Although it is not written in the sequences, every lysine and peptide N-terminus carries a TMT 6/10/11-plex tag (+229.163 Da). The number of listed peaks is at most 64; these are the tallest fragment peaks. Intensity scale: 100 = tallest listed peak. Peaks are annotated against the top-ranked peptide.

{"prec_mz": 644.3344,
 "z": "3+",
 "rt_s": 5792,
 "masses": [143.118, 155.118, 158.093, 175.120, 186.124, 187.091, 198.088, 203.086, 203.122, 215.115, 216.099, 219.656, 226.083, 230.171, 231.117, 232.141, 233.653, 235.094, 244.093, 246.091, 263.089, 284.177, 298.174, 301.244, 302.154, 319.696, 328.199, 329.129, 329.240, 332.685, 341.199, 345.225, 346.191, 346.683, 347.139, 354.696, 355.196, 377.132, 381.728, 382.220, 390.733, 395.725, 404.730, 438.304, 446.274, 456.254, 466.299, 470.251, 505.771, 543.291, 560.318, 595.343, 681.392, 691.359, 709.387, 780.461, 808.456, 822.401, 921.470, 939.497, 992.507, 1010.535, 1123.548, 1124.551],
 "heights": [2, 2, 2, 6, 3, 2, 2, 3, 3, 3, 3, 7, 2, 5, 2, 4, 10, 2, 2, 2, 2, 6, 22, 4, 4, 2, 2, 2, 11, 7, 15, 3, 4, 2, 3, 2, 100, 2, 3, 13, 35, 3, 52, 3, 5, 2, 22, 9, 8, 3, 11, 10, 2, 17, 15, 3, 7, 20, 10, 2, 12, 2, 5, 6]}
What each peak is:
ion	m/z
y(1) +R	175.120
y(2) +G	232.141
y(3) +L	345.225
y(4) +T	446.274
y(5) +N	560.318
y(6) +M	691.359
y(7) +M	822.401
y(8) +V	921.470
y(9) +A	992.507
y(10) +M	1123.548
b(1) +V	329.240
b(2) +H	466.299
b(2)(2+)	233.653
b(3) +E	595.343
b(3)(2+)	298.174
b(4) +N	709.387
b(4)(2+)	355.196
b(5) +V	808.456
b(5)(2+)	404.730
b(6) +M	939.497
b(6)(2+)	470.251
b(7) +A	1010.535
b(7)(2+)	505.771
y(1)-NH3	158.093
y(2)-NH3	215.115
y(3)-NH3	328.199
y(5)-NH3	543.291
b(4)-H2O(2+)	346.191
b(4)-NH3(2+)	346.683
b(5)-H2O(2+)	395.725
a(1)	301.244
a(2)	438.304
a(4)	681.392
a(5)	780.461
NT-H2O internal	198.088
MA internal	203.086
VM-CO internal	203.122
NT internal	216.099
EN-H2O internal	226.083
VM internal	231.117
MM-CO internal	235.094
EN internal	244.093
MN internal	246.091
MM internal	263.089
VMA internal	302.154
MNT-H2O internal	329.129
MNT internal	347.139
MMN internal	377.132
intact tag	230.171
y(10) M+1	1124.551
Proposed sequence: VHENVMAVMMNTLGR
Confidence: near certain, 99%
Other possibilities: n/a
Chemical formula: C78[13C]4H140N23[15N]O23S3
Explained intensity: 81%
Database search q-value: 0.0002
From protein: Ryanodine receptor (RyR, Q24498)
Protein's organism: Drosophila melanogaster
Observed mass: 1929.981 Da

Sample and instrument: The sample was obtained from Drosophila melanogaster. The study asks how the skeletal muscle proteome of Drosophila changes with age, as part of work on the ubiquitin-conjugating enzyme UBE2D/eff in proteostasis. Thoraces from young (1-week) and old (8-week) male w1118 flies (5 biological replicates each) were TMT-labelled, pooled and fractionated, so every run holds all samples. Sample conditions: run type: fraction series; strain: w1118; material: thorax (skeletal muscle), male; mixed conditions: age 1 week and 8 weeks; fraction: 13. Proteolysis was carried out with trypsin. Instrument used: Orbitrap Fusion. Fragmentation used: HCD.